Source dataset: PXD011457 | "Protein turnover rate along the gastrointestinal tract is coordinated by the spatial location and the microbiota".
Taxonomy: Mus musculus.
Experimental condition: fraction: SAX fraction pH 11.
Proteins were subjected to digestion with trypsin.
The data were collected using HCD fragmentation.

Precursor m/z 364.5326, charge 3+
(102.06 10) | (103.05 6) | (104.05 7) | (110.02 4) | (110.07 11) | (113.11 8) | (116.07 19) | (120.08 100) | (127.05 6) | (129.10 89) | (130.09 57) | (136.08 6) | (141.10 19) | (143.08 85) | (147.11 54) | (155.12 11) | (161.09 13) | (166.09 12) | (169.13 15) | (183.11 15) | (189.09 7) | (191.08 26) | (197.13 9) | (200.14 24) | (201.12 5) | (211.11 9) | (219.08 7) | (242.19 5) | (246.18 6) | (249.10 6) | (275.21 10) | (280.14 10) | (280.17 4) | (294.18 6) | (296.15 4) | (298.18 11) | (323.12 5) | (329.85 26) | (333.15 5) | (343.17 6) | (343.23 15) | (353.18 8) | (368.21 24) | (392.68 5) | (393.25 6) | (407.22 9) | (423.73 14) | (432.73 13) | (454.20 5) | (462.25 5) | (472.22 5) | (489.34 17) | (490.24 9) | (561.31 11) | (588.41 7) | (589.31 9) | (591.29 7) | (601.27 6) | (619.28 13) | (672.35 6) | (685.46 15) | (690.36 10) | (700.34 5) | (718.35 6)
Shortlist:
#1 NLEGREFVK | 99%
Formula: C48H78N14O15 | Neutral mass: 1090.576 Da | Order taken from the database: N1-L2, G4-E6
Fragment assignments: imm(E) (102.06); imm(F) (120.08); y1-H2O (129.10); y1-NH3 (130.09); y1 (147.11); y3^2+ (197.13); a2 (200.14); b2-NH3 (211.11); y2 (246.18); internal EGR (343.17); y6^2+ (368.21); y3 (393.25); y7-H2O^2+ (423.73); y7^2+ (432.73); internal EGRE (472.22); internal GREF (490.24)